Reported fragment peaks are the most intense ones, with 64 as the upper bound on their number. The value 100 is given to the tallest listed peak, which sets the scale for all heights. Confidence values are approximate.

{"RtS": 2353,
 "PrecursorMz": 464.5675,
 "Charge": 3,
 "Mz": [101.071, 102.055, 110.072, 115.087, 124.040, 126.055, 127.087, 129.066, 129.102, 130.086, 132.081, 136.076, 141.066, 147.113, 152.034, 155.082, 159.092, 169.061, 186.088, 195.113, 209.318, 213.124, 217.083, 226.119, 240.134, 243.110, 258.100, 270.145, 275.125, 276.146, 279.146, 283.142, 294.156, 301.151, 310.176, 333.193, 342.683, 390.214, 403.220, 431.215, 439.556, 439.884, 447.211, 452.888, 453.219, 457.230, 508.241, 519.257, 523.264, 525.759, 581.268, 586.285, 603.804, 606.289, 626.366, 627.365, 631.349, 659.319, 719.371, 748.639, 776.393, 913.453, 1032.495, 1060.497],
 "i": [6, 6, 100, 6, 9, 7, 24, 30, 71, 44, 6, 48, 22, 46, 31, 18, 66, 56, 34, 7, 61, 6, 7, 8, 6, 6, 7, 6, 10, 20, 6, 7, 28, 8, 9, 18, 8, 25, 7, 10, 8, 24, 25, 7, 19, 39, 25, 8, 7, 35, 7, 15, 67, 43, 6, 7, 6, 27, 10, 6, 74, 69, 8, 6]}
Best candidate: GQGVHHGLSEGWK (prob. 0.99)
Mods: none | Chemical formula: C61H90N20O18 | Calculated mass: 1390.6742 Da | Error: +4.6 ppm | Species: Homo sapiens | Precursor neutral mass: 1390.681 Da | Order taken from the database: G1-Q2
Ion assignments:
147.113,y(1)
333.193,y(2)
390.214,y(3)
519.257,y(4)
606.289,y(5)
719.371,y(6)
776.393,y(7)
913.453,y(8)
457.230,y(8)++
525.759,y(9)++
603.804,y(11)++
186.088,b(2)
243.110,b(3)
129.102,y(1)-H2O
130.086,y(1)-NH3
1032.495,y(9)-H2O
659.319,y(12)-NH3++
169.061,b(2)-NH3
217.083,internal SE
275.125,internal HH
294.156,internal GVH
431.215,internal GVHH
101.071,Imm-Q
102.055,Imm-E
110.072,Imm-H
159.092,Imm-W

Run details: This sample is of Homo sapiens origin. Experimental condition: material: stimulated saliva; extract: LysC and trypsin digest; method: nano-LC C18 reversed phase, Q Exactive HF, top12 DDA HCD. Fragmentation | HCD.